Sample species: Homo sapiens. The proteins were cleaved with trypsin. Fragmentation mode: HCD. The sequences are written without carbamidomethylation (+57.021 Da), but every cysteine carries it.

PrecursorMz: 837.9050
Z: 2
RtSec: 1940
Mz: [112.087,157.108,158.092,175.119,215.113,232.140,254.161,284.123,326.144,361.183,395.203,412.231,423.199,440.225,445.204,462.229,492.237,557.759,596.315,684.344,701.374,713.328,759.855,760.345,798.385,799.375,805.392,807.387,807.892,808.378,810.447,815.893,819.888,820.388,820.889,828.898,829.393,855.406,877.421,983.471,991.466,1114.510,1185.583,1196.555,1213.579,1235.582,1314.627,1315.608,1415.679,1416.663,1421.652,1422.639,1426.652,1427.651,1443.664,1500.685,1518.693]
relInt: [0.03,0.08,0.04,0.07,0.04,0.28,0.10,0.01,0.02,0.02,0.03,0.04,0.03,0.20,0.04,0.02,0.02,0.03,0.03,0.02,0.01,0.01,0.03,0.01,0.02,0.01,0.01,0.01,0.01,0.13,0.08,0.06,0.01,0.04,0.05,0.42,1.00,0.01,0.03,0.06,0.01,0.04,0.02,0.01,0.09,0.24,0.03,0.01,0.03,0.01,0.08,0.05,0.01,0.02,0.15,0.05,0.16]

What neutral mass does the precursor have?
From (m/z − 1.00728) × 2 we get 1673.795 Da.

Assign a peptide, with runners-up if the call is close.
RPGEPFNGQMVTEGR - firm, 99%

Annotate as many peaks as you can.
{"y1 +R": 175.119, "y2 +G": 232.140, "y3 +E": 361.183, "y4 +T": 462.229, "y7 +QMV": 820.388, "y8 +G": 877.421, "y9 +N": 991.466, "y11 +PF": 1235.582, "y13 +GE": 1421.652, "y14 +P": 1518.693, "y14++": 759.855, "b2 +RP": 254.161, "b4 +GE": 440.225, "b6 +PF": 684.344, "b7 +N": 798.385, "b8 +G": 855.406, "b9 +Q": 983.471, "b9++": 492.237, "b10 +M": 1114.510, "b10++": 557.759, "b11 +V": 1213.579, "b12 +T": 1314.627, "b13 +E": 1443.664, "b14 +G": 1500.685, "y1-H2O": 157.108, "y1-NH3": 158.092, "y2-NH3": 215.113, "y4-NH3": 445.204, "b4-NH3": 423.199, "b11-NH3": 1196.555, "b13-NH3": 1426.652, "b13-H2O++": 713.328, "a4": 412.231, "a11": 1185.583, "a13": 1415.679, "parent-H2O++": 828.898, "parent-NH3++": 829.393, "int(PGE)": 284.123, "imm R-NH3": 112.087}

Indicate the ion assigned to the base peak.
You are looking at parent-NH3++ at m/z 829.393, which corresponds to the whole peptide after loss of ammonia.